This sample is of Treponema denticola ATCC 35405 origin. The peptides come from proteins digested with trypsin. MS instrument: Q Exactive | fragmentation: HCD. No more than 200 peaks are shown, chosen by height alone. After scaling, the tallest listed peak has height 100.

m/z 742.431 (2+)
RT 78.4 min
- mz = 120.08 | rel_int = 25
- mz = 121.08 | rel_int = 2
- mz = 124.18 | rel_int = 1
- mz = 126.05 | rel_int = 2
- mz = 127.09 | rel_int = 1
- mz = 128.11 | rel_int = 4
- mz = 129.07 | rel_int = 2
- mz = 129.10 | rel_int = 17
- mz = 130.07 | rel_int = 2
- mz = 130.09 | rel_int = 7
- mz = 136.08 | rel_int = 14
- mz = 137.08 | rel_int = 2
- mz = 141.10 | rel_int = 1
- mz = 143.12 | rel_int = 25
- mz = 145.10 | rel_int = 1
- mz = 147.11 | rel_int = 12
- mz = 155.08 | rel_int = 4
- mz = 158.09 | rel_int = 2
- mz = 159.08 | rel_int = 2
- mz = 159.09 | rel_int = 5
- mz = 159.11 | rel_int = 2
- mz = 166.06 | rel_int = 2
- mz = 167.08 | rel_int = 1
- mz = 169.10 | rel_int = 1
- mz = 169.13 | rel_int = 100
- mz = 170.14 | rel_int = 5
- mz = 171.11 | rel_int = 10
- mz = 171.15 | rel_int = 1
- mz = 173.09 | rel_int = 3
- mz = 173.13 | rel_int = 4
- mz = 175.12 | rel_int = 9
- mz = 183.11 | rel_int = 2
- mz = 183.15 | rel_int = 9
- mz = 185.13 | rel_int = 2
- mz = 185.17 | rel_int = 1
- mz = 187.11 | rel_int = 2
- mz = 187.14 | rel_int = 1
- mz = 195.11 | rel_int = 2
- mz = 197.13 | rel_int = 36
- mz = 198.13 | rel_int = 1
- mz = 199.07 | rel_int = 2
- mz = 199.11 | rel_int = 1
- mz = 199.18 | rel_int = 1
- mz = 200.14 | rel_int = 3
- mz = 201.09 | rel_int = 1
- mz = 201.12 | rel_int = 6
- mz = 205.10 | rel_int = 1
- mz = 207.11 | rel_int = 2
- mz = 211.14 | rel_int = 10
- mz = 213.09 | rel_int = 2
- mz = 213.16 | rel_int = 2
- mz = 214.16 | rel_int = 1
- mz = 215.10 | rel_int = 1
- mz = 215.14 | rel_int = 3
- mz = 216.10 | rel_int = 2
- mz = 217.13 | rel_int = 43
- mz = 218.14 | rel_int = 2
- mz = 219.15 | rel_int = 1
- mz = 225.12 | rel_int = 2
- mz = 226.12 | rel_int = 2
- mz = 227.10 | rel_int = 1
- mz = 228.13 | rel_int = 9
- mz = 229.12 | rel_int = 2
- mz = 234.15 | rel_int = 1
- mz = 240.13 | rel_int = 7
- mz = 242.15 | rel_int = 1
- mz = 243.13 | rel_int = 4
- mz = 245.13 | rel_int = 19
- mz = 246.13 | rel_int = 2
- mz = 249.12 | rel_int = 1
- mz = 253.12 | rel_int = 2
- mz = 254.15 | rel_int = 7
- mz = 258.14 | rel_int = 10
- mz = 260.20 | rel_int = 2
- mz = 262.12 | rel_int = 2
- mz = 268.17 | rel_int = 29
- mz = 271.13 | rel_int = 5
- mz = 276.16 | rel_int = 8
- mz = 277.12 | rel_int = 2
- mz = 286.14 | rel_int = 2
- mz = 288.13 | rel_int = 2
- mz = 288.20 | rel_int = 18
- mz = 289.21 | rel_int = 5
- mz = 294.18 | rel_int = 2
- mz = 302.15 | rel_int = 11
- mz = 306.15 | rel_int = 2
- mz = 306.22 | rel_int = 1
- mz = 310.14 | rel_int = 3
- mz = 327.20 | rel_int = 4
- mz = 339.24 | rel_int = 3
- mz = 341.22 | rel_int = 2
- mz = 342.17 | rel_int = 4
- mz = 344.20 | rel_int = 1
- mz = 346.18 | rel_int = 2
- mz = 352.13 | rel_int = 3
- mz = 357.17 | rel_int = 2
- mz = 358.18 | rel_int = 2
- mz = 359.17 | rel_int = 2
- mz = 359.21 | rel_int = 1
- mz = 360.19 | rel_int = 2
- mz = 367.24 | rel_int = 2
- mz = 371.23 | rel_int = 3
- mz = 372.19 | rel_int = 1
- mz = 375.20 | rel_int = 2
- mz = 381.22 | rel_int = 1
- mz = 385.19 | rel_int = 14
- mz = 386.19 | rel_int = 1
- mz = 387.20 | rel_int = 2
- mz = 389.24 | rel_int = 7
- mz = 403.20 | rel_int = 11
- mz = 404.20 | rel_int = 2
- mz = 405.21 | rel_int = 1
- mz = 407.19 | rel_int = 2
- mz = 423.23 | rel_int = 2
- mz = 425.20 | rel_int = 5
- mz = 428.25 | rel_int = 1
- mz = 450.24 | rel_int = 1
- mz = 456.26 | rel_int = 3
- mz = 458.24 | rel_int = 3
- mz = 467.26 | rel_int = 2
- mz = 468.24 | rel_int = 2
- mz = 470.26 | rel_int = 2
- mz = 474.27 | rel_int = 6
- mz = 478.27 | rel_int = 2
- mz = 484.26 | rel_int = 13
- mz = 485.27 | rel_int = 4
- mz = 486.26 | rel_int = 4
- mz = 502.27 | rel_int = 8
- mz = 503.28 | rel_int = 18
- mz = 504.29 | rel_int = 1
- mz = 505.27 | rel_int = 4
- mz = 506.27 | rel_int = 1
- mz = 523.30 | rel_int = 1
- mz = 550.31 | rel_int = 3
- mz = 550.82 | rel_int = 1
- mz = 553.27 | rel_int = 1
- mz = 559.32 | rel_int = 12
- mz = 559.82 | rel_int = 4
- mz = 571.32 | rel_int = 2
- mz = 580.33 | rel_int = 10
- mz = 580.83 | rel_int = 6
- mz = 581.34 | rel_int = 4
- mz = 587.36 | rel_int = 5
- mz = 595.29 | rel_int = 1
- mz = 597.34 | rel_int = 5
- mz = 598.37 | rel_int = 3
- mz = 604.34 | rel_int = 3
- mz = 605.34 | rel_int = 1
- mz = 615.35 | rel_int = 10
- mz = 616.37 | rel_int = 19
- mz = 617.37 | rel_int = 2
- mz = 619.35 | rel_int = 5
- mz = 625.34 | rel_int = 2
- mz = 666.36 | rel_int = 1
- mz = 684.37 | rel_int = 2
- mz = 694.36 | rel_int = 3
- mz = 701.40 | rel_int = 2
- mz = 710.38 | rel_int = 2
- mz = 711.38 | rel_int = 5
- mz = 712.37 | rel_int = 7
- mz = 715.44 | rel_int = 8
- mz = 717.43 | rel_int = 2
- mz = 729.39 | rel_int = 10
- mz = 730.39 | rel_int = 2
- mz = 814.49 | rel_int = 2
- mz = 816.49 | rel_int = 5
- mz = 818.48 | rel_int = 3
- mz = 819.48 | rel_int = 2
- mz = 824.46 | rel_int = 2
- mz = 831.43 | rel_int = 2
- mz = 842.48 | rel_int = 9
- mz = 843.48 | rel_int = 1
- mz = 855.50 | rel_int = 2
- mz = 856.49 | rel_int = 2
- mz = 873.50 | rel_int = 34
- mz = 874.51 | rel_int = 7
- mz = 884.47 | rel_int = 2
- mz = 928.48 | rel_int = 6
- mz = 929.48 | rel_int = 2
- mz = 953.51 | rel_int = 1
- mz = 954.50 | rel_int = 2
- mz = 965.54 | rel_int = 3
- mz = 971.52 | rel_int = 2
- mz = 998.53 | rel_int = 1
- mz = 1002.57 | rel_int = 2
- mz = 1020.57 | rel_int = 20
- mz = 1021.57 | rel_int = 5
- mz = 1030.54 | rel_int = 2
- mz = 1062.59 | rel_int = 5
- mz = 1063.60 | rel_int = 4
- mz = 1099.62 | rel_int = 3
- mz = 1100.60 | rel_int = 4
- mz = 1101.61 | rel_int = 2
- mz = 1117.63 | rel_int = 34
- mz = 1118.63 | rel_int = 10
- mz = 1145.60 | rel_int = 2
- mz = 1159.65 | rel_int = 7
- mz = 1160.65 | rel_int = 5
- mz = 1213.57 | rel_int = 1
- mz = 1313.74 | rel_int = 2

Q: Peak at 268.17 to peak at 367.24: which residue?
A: For a gap of 99.07, the match is valine (V), with residue mass 99.07.

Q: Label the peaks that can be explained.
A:
147.11 → y1 +K
276.16 → y2 +E
389.24 → y3 +I
503.28 → y4 +N
616.37 → y5 +L
715.44 → y6 +V
816.49 → y7 +T
873.50 → y8 +G
1020.57 → y9 +F
1117.63 → y10 +P
559.32 → y10²⁺
1313.74 → y12 +PV
171.11 → b2 +GI
268.17 → b3 +P
367.24 → b4 +V
129.10 → y1-H2O
130.09 → y1-NH3
258.14 → y2-H2O
371.23 → y3-H2O
485.27 → y4-H2O
486.26 → y4-NH3
855.50 → y8-H2O
856.49 → y8-NH3
428.25 → y8-H2O²⁺
1002.57 → y9-H2O
1099.62 → y10-H2O
1100.60 → y10-NH3
550.31 → y10-H2O²⁺
143.12 → a2
339.24 → a4
288.13 → int(FGT-H2O)
294.18 → int(PVP)
302.15 → int(PFG)
306.15 → int(FGT)
327.20 → int(VLN)
341.22 → int(LNI)
344.20 → int(VPF)
357.17 → int(NIE)
403.20 → int(PFGT)
405.21 → int(FGTV)
470.26 → int(LNIE)
502.27 → int(PFGTV)
615.35 → int(PFGTVL)
120.08 → imm. F
121.08 → imm. F iso1
404.20 → int(PFGT) iso1
504.29 → y4 iso1
550.82 → y10-H2O²⁺ iso1
559.82 → y10²⁺ iso1
617.37 → y5 iso1
874.51 → y8 iso1
1021.57 → y9 iso1
1101.61 → y10-NH3 iso1
1118.63 → y10 iso1

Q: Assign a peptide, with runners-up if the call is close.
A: GIPVPFGTVLNIEK [99%]

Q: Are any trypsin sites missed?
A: Count: 0.